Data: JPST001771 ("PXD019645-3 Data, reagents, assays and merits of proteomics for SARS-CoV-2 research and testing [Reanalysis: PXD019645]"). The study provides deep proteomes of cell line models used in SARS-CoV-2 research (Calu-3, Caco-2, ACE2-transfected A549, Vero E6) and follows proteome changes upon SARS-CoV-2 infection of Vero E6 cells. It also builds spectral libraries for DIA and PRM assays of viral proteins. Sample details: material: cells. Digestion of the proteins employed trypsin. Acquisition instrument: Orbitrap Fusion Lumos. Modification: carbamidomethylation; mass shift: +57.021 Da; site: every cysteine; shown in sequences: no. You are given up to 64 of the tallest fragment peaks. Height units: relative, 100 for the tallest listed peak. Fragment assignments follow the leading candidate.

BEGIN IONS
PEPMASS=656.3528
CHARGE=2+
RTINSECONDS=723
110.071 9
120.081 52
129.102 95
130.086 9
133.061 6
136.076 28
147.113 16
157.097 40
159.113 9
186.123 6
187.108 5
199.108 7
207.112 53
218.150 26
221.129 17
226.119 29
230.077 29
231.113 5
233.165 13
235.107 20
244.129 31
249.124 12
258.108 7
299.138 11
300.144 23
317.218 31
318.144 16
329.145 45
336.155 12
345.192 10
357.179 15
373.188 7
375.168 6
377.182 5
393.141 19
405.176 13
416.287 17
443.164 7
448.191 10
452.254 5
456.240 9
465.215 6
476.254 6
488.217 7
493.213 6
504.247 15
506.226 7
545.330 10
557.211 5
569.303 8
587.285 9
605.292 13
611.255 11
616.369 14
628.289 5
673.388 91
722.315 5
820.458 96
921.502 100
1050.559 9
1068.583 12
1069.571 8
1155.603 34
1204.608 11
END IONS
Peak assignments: 147.11 -> y1 +K | 218.15 -> y2 +A | 317.22 -> y3 +V | 416.29 -> y4 +V | 545.33 -> y5 +E | 616.37 -> y6 +A | 673.39 -> y7 +G | 820.46 -> y8 +F | 921.50 -> y9 +T | 1155.60 -> y11 +SF | 157.10 -> b2 +GV | 244.13 -> b3 +S | 130.09 -> y1-NH3 | 452.25 -> y9-H2O++ | 1050.56 -> y10-H2O | 569.30 -> y11-H2O++ | 226.12 -> b3-H2O | 373.19 -> b4-H2O | 129.10 -> a2 | 159.11 -> internal VS-CO | 187.11 -> internal VS | 207.11 -> internal SF-CO | 221.13 -> internal FT-CO | 231.11 -> internal FT-H2O | 235.11 -> internal SF | 249.12 -> internal FT | 258.11 -> internal GAE | 318.14 -> internal SFT-H2O | 336.16 -> internal SFT | 357.18 -> internal GAEV | 377.18 -> internal TFGA | 405.18 -> internal FGAE | 120.08 -> imm F
Best match: GVSFTFGAEVVAK
Confidence: 99%
Mods: none
Theoretical neutral mass: 1310.6871 Da
Error: +3.0 ppm
Measured neutral mass: 1310.691 Da
Residues whose order the peaks leave open: G1-V2